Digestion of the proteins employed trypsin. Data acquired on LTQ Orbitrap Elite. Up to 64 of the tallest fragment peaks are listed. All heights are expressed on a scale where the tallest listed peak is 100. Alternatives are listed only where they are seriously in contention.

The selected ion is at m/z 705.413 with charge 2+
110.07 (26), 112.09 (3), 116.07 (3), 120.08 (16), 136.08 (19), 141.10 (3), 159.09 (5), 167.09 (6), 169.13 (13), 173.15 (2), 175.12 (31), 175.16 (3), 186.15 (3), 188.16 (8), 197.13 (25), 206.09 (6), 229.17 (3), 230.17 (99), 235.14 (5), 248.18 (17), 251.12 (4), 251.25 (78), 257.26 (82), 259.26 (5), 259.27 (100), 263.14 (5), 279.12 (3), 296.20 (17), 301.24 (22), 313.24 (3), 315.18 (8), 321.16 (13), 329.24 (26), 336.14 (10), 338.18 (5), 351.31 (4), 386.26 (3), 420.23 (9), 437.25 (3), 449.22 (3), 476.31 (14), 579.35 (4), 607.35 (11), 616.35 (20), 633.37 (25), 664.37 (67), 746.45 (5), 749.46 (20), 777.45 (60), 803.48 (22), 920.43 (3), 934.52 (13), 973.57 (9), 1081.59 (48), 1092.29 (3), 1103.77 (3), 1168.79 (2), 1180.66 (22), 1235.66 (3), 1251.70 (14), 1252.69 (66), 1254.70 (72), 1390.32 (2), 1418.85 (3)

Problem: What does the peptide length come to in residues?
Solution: It contains 10 residues.

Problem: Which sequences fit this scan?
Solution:
1. (+229.16)-VFMGIPVVYR - very strong, 99%

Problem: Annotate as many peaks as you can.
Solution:
230.17  tag ion
664.37  b4
777.45  b5
1081.59  y9
175.12  y1
329.24  b1
633.37  y5
301.24  a1
803.48  y7
616.35  y5-NH3
749.46  a5
136.08  Imm-Y
296.20  int. PVV
120.08  Imm-F
476.31  b2
321.16  y2-NH3
934.52  y8
607.35  b3
336.14  int. FMG
973.57  b7
420.23  y3-NH3
746.45  y6
338.18  y2
579.35  a3
112.09  Imm-R-NH3
437.25  y3
449.22  int. FMGI